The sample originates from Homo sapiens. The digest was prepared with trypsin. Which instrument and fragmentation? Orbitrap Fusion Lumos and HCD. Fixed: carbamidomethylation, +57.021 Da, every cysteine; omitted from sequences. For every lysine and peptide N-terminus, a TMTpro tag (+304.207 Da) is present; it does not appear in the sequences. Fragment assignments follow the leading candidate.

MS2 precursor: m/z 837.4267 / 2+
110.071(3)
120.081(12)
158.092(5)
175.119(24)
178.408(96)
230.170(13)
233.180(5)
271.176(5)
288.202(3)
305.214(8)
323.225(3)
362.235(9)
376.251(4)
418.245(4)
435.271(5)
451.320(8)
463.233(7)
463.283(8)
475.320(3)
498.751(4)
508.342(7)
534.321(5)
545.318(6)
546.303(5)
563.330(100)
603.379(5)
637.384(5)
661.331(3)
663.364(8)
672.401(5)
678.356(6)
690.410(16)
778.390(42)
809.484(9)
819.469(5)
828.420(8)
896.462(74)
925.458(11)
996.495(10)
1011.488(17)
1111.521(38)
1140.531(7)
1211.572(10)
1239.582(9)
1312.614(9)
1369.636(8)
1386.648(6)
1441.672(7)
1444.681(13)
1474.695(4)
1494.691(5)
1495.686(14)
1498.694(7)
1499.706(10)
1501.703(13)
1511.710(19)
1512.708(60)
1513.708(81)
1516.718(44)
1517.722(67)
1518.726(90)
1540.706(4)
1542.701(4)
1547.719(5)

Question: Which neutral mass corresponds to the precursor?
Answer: 1672.839 Da, which is the difference m/z − 1.00728 multiplied by 2.

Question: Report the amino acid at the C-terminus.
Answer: Arginine (R).

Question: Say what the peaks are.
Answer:
120.081	F immonium
158.092	y1-NH3
175.119	y1
271.176	y2-NH3
288.202	y2
305.214	intact tag
362.235	b1
418.245	y3-NH3
435.271	y3
463.283	b2
534.321	b3
545.318	y4-H2O
546.303	y4-NH3
563.330	y4
661.331	y5-NH3
663.364	b4
678.356	y5
778.390	b5
828.420	p-H2O^2+
896.462	y7
925.458	b6
996.495	b7
1011.488	y8
1111.521	b8
1140.531	y9
1211.572	y10
1239.582	b9
1312.614	y11
1386.648	b10

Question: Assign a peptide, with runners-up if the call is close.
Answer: GTAEDFADQFLR
Conf.: 0.99

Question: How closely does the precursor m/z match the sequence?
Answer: The error is +0.4 ppm relative to the theoretical m/z of 837.4263.

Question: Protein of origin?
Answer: Surfeit locus protein 4 (SURF4, O15260), residues 8 to 19.

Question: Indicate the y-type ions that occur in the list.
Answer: y1, y2, y3, y4, y5, y7, y8, y9, y10 and y11.

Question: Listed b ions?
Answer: b1, b2, b3, b4, b5, b6, b7, b8, b9 and b10.